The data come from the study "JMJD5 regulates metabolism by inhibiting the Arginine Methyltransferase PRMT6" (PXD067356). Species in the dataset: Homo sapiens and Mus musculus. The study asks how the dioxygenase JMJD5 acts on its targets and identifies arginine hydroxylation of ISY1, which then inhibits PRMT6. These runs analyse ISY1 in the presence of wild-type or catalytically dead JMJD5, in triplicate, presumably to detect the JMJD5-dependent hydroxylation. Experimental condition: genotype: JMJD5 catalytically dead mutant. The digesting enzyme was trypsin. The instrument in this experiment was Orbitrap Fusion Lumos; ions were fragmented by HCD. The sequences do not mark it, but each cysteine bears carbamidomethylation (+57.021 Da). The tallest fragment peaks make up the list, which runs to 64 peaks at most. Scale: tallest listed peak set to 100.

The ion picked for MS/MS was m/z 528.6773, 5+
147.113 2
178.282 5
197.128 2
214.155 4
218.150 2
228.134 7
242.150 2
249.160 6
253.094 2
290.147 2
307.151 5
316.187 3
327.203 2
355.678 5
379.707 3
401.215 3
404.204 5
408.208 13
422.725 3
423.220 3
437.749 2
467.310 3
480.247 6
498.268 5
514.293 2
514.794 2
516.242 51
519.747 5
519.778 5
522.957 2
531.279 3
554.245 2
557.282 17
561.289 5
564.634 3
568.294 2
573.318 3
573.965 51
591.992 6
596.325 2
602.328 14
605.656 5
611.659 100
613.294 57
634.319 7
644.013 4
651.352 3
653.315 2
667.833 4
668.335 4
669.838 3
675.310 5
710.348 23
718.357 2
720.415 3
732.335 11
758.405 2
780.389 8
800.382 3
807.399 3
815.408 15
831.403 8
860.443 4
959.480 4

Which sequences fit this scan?
1. DHLRVHSGGPGPGAPRQLPPPPERD 99%

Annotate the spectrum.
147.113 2 ?
178.282 5 ?
197.128 2 ?
214.155 4 internal QL-CO
218.150 2 ?
228.134 7 ?
242.150 2 internal QL
249.160 6 ?
253.094 2 b2
290.147 2 y2
307.151 5 y5++
316.187 3 ?
327.203 2 ?
355.678 5 y6++
379.707 3 b6++
401.215 3 ?
404.204 5 y7++
408.208 13 ?
422.725 3 ?
423.220 3 b7++
437.749 2 ?
467.310 3 ?
480.247 6 b9++
498.268 5 ?
514.293 2 ?
514.794 2 ?
516.242 51 y4
519.747 5 ?
519.778 5 ?
522.957 2 ?
531.279 3 b16+++
554.245 2 ?
557.282 17 b11++
561.289 5 ?
564.634 3 ?
568.294 2 ?
573.318 3 ?
573.965 51 b17+++
591.992 6 ?
596.325 2 ?
602.328 14 ?
605.656 5 ?
611.659 100 b18+++
613.294 57 y5
634.319 7 b13++
644.013 4 b19+++
651.352 3 y11++
653.315 2 ?
667.833 4 ?
668.335 4 ?
669.838 3 b14++
675.310 5 ?
710.348 23 y6
718.357 2 b15++
720.415 3 ?
732.335 11 ?
758.405 2 b6
780.389 8 ?
800.382 3 ?
807.399 3 y7
815.408 15 ?
831.403 8 ?
860.443 4 b17++
959.480 4 b9

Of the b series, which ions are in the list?
b2, b6, b7, b9, b11, b13, b14, b15, b16, b17, b18 and b19.